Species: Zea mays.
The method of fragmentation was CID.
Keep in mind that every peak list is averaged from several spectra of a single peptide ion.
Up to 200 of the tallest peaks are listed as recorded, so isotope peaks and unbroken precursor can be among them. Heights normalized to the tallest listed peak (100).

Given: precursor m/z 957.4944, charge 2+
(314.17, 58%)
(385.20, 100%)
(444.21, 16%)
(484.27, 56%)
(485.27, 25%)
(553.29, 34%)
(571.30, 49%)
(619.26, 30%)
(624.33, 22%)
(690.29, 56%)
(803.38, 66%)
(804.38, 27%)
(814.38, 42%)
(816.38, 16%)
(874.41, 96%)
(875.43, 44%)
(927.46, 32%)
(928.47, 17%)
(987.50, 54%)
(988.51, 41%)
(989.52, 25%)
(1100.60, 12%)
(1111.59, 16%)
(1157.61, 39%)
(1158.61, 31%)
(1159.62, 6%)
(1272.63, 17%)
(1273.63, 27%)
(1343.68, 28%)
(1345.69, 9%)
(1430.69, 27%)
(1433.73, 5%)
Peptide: [+42.0106]-SIAAVSADGLLALADEAER [firm, 99%]
PTMs: acetylation on the N-terminus
Chemical formula: C81H136N22O31
Intensity explained: 92%
Bond coverage: 12 of 18
Annotated peaks: 314.17 (b3); 385.20 (b4); 484.27 (b5); 485.27 (b5 iso1); 553.29 (b6-H2O); 571.30 (b6); 619.26 (y5); 624.33 (b7-H2O); 690.29 (y6); 803.38 (y7); 804.38 (y7 iso1); 814.38 (b9); 874.41 (y8); 875.43 (y8 iso1); 927.46 (b10); 928.47 (b10 iso1); 987.50 (y9); 988.51 (y9 iso1); 989.52 (y9 iso2); 1111.59 (b12); 1157.61 (y11); 1158.61 (y11 iso1); 1159.62 (y11 iso2); 1272.63 (y12); 1273.63 (y12 iso1); 1430.69 (y14)